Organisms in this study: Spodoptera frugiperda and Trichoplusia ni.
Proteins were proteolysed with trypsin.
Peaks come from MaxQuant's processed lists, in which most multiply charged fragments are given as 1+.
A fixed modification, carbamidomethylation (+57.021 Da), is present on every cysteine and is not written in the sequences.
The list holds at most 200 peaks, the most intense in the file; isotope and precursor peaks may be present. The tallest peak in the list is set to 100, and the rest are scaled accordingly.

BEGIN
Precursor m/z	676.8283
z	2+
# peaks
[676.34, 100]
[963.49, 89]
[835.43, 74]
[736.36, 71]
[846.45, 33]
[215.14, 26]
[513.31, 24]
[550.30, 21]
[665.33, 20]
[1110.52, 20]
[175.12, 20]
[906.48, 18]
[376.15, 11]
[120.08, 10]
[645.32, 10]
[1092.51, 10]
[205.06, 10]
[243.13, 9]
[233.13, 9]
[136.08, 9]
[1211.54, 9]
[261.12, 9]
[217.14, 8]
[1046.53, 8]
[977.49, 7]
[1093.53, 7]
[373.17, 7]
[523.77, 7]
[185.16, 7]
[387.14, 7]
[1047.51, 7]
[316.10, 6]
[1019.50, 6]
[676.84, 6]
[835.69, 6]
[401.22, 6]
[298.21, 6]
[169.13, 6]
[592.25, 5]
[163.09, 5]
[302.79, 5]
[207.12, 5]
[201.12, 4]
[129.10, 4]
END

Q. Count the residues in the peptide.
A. 12 residues long.

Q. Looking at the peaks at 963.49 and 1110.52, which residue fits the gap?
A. Gap 147.03: methionine (M) with oxidation, residue mass 147.04.

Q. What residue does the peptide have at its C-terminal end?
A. It is arginine (R).

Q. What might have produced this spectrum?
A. LEM(+15.99)GAVADLFDR (99%)

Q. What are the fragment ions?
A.
  175.12 y1
  550.30 y4
  665.33 y5
  736.36 y6
  835.43 y7
  963.49 y9
  1110.52 y10
  243.13 b2
  1046.53 y10-CH4SO
  1092.51 y10-H2O
  215.14 a2
  205.06 int. M(+15.99)G
  120.08 imm. F

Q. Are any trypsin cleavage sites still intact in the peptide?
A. None present.

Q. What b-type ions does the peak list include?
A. b2.

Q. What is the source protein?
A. Uncharacterized protein LOC118277469 isoform X1 (LOC118277469, A0A9R0EX24, Spodoptera frugiperda), residues 8886 to 8897 (not unique: other genes encoding it, 2).